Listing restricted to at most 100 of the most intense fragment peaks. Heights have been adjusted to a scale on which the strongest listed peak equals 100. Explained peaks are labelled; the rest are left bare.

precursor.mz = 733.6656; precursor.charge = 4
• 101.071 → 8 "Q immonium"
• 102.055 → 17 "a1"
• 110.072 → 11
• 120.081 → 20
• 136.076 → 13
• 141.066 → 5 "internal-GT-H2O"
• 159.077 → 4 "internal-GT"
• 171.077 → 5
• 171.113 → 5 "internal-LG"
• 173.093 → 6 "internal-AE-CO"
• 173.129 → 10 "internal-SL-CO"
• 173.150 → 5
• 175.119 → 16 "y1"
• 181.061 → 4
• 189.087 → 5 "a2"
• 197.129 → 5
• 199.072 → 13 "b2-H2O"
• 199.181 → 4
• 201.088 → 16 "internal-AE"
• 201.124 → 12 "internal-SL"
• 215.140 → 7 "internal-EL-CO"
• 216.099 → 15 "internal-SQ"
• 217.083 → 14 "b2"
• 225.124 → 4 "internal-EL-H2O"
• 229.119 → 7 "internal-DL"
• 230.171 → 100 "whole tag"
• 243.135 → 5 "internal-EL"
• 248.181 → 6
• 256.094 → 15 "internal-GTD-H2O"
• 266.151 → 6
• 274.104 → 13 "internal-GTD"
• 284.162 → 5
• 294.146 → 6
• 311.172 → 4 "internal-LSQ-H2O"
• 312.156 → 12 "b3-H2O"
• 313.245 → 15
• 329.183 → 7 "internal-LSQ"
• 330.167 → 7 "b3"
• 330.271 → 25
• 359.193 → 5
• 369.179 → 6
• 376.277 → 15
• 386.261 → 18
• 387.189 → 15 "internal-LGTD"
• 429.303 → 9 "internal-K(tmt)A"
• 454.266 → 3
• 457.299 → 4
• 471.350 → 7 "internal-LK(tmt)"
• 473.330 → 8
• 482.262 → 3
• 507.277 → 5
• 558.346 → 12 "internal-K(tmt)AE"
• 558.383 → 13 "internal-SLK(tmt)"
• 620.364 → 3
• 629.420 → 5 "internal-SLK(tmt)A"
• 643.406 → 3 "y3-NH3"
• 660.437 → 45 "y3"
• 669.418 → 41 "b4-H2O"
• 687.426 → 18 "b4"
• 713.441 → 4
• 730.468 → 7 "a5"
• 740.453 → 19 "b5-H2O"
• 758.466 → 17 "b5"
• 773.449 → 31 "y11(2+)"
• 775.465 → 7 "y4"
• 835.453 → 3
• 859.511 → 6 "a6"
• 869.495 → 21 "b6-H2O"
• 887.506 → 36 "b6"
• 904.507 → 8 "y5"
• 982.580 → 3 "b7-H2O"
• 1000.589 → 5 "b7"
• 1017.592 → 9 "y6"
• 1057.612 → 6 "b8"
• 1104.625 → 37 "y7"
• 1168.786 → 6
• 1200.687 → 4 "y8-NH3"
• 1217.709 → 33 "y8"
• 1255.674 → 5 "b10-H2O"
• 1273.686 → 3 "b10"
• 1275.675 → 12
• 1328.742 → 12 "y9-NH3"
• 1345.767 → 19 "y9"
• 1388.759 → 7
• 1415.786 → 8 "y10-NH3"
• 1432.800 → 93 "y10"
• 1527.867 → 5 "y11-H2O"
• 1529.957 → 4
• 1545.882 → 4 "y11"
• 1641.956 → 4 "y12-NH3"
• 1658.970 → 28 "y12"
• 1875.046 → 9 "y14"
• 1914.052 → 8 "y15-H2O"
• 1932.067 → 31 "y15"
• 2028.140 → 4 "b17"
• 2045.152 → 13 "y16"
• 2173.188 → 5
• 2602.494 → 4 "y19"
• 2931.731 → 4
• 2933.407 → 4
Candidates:
1. ESLK(tmt)AELGTDLLSQLSLEDQK(tmt)R 99%
PTMs: a TMT 6/10/11-plex tag on K4 and a TMT 6/10/11-plex tag on K21
Elemental formula: C121[13C]8H221N31[15N]2O43
Theoretical neutral mass: 2930.6330 Da
Error: +0.1 ppm
Source protein: Structural maintenance of chromosomes protein 3 (SMC3, Q9UQE7)
Residues: 775-796
Taxon: Homo sapiens
Order not fixed by the main ion series: E1-S2, T9-D10, Q20-K21

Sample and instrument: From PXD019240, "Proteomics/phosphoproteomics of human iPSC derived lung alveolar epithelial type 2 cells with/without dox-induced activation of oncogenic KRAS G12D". The sample analysed here came from Homo sapiens. Sample details: strain: iPSC line with NKX2-1 GFP and SFTPC tdTomato reporters; material: iPSC-derived alveolar epithelial type 2 cells; genotype: doxycycline-inducible KRAS G12D in AAVS1; extract: whole proteome; tmt mix: doxycycline vs vehicle. Protein digestion was performed with trypsin. Spectra were acquired on Q Exactive HF-X. Note that fragments of known charge are reported as if singly charged.